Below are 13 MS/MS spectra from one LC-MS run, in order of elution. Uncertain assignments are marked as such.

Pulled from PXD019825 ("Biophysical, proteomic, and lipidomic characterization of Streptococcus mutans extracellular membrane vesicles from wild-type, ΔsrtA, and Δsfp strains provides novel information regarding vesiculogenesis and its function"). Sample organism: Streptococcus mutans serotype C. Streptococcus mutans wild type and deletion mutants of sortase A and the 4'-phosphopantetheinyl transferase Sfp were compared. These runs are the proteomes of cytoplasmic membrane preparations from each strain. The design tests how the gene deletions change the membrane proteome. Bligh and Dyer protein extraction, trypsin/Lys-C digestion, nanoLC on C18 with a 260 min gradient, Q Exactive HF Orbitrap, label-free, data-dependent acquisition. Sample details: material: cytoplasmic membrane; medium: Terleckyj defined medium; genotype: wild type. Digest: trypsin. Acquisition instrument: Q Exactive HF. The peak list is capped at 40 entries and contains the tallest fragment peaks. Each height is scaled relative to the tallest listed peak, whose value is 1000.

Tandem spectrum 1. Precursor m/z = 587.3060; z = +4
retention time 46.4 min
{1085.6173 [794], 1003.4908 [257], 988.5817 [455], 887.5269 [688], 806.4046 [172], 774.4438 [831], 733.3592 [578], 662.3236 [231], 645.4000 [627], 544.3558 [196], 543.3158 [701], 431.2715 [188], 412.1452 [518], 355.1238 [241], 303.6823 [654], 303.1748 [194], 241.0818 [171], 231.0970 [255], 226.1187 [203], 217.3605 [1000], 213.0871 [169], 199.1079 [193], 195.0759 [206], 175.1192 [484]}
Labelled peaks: 175.1192 [y1 +R], 544.3558 [y4 +QIK], 645.4000 [y5 +T], 774.4438 [y6 +E]
Ranked matches:
1. DWFDEIWLIAVSPETQIKR, probability 45%

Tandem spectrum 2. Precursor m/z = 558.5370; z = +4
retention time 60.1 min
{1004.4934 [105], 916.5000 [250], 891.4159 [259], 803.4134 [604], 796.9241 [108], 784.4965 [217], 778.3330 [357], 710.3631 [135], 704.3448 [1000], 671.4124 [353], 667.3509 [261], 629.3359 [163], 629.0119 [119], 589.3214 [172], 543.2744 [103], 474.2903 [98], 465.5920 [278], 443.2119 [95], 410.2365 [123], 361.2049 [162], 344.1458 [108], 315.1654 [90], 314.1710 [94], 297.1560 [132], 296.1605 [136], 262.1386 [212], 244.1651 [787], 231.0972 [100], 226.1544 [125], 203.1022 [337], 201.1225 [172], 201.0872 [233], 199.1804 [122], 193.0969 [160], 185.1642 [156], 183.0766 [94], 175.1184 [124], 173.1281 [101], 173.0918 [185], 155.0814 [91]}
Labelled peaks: no ion series assigned
Ranked matches: no reliable match

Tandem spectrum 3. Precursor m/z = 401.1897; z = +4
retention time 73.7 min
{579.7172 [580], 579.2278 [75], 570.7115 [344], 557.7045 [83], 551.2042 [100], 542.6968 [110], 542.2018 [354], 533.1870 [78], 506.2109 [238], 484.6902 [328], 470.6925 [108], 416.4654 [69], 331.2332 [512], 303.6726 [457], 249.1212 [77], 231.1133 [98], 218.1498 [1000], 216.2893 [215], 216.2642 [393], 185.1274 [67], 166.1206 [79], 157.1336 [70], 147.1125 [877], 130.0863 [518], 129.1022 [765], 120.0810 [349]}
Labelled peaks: no ion series assigned
Ranked matches: unknown

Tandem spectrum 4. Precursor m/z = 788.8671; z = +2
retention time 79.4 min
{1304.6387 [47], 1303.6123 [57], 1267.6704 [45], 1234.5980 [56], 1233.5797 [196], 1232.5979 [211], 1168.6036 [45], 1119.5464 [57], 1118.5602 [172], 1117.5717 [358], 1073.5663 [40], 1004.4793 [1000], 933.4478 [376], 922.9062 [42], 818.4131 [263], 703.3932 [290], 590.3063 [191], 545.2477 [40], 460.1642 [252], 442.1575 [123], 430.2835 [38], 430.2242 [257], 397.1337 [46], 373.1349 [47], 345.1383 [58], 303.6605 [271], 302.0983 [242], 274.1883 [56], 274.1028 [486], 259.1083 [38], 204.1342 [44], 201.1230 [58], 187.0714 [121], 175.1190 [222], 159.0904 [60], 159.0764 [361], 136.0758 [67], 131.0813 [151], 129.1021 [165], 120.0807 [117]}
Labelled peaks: no ion series assigned
Ranked matches: unknown

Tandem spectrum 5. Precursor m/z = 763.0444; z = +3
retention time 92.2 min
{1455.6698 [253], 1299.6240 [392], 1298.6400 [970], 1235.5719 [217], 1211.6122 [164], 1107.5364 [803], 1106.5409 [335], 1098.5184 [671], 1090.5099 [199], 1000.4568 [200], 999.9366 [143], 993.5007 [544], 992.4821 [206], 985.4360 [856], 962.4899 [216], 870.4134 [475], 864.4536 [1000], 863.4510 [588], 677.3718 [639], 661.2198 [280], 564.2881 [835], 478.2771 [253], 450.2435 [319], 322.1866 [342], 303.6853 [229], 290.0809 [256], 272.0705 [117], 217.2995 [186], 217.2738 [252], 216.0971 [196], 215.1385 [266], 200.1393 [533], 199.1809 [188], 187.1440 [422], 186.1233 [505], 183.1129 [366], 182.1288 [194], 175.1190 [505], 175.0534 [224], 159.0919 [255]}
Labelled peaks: no ion series assigned
Ranked matches: no peptide assigned

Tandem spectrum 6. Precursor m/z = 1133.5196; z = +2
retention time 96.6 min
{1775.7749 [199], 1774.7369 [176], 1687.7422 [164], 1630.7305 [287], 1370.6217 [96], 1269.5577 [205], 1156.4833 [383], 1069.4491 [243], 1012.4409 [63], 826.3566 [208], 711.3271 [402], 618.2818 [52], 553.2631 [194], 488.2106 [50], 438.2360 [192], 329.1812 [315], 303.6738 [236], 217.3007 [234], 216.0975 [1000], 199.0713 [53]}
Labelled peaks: 1630.7305 [y13], 1687.7422 [b14], 618.2818 [b5-H2O]
Ranked matches:
1. C[Carbamidomethyl]LSFQTQDKGM[Oxidation]M[Oxidation]DLEFRK, probability 45%

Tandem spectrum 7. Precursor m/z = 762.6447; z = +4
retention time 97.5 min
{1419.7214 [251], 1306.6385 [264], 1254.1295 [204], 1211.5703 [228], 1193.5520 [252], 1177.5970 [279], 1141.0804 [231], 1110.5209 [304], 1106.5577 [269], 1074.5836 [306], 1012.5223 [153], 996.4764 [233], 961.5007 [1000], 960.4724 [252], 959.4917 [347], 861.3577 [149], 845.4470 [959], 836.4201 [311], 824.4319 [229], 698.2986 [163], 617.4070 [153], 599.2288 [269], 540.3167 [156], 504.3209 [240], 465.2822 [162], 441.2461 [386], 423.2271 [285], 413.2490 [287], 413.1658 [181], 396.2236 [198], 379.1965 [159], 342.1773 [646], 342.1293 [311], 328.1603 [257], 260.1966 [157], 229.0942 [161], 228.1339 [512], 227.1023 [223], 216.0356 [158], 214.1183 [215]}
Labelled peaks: no ion series assigned
Ranked matches: no confident match
Part of the spectrum fits: LNNVVPEDAADVYVKLEAFNPGSSVKDR [z=4] - 228.1339 [b2], 342.1773 [b3], 441.2461 [b4], 540.3167 [b5], 845.4470 [y8], 959.4917 [y9], 1106.5577 [y10], 1177.5970 [y11], 1306.6385 [y12], 1419.7214 [y13]

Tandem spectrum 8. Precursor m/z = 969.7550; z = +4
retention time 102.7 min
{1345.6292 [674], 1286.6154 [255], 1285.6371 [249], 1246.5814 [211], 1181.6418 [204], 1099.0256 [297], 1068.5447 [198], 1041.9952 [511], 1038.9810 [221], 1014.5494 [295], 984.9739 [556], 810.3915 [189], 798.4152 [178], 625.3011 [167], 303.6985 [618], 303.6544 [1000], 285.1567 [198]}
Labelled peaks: no ion series assigned
Ranked matches: no reliable match

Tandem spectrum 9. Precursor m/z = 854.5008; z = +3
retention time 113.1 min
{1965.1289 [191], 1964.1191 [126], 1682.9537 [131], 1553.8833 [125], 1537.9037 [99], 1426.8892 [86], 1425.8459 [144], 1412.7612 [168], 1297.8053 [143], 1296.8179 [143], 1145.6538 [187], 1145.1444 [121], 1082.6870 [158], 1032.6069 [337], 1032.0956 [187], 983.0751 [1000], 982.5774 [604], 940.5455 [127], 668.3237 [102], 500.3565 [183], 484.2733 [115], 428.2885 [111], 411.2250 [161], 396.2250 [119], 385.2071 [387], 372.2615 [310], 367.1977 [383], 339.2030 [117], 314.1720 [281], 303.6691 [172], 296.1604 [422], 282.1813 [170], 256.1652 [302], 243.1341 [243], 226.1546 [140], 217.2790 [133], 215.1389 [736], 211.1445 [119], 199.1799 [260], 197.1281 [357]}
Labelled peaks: 372.2615 [y3 +PKK], 500.3565 [y4 +K], 428.2885 [y7++ +LLE], 1082.6870 [y9 +LN], 1296.8179 [y11 +TI], 1425.8459 [y12 +E], 1682.9537 [y14 +EQ], 1964.1191 [y17 +PAL], 982.5774 [y17++], 1032.0956 [y18++ +V], 243.1341 [b2 +EI], 314.1720 [b3 +A], 385.2071 [b4 +A], 296.1604 [b3-H2O], 367.1977 [b4-H2O], 215.1389 [a2], 197.1281 [VP internal], 226.1546 [KP internal], 256.1652 [IAA internal], 282.1813 [PAL internal], 411.2250 [PALE internal], 668.3237 [PALEQE internal], 983.0751 [y17++ M+1], 1965.1289 [y17 M+1]
Ranked matches:
1. EIAAIVPALEQETILNLLEKPKK selected as M+1, probability 90%
Residues the ladder does not order: E1-I2, P7-L9, E10-Q11, T13-I14, L15-N16, L17-E19, P21-K23

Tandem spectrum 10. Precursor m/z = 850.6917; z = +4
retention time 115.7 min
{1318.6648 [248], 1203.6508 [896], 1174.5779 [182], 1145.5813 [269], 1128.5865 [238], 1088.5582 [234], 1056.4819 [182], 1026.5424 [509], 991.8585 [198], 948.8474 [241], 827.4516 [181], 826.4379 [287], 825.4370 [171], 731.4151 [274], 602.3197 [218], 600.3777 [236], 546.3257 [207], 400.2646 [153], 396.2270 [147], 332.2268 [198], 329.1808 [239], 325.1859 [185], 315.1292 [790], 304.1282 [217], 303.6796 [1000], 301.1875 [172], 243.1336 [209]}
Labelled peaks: no ion series assigned
Ranked matches: no reliable match

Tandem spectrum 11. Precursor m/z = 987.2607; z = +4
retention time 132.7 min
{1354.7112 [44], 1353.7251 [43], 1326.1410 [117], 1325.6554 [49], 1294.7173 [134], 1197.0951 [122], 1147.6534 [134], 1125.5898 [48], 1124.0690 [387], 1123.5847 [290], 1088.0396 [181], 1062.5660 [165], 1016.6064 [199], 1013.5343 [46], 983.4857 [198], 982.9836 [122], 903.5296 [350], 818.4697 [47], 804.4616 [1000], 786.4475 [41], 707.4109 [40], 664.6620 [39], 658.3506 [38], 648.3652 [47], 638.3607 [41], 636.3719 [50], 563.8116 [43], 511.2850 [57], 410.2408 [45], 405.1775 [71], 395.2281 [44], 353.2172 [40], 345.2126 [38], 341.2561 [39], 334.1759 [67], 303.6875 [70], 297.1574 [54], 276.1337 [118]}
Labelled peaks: no ion series assigned
Ranked matches: unknown

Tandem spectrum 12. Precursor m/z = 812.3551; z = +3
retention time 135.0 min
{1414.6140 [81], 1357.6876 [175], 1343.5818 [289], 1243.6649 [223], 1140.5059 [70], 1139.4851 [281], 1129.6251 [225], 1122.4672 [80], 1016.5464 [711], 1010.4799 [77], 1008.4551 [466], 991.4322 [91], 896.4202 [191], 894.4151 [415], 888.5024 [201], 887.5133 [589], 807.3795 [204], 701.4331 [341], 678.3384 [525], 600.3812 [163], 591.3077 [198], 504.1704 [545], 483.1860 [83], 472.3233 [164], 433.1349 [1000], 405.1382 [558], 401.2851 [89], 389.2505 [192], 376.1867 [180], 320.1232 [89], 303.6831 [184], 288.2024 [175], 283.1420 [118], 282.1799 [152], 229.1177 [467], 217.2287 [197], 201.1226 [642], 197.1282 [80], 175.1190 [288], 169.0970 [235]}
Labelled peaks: no ion series assigned
Ranked matches: not identified

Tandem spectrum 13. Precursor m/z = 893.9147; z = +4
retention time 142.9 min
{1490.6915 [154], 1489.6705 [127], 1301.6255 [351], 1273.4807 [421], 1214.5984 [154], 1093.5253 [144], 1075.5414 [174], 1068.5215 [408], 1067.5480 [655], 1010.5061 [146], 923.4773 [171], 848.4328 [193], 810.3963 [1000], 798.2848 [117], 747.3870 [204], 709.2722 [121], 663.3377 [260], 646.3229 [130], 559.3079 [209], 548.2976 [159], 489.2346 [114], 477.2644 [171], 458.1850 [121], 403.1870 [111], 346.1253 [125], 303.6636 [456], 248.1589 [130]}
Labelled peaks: no ion series assigned
Ranked matches: none found